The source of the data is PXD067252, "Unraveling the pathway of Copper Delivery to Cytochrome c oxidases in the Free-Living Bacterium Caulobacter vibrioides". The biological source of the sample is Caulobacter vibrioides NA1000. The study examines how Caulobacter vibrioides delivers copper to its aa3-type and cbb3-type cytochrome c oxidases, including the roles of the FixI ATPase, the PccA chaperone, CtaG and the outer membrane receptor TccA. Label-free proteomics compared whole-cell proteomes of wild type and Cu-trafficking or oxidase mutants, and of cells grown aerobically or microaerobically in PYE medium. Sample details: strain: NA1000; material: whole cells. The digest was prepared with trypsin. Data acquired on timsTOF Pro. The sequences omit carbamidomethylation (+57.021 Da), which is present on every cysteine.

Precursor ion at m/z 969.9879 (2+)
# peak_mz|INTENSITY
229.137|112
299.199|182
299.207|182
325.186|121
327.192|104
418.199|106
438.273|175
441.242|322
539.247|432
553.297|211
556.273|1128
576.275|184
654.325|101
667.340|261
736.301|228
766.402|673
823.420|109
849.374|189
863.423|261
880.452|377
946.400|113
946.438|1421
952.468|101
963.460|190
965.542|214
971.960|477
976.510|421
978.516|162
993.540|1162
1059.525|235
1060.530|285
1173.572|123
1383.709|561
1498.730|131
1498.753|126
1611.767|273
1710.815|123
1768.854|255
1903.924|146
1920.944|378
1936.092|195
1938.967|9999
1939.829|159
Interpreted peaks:
418.199 y3+
576.275 y5+
736.301 y6+
849.374 y7+
946.438 y8+
1059.525 y9+
1173.572 y10+
1383.709 y12+
1498.730 y13+
1768.854 y16+
441.242 b5+
556.273 b6+
766.402 b8+
880.452 b9+
993.540 b10+
539.247 b6-NH3+
863.423 b9-NH3+
976.510 b10-NH3+
965.542 a10+
1938.967 prec+
325.186 PLN internal
438.273 PLNI internal
1060.530 y9+ iso1
Candidate: LGGVNDPLNIPLCSAQDR - about even or LGGVNDPLNLPLCSAQDR - about even
The I/L forms fit the peaks equally well.
Measured neutral mass: 1937.961 Da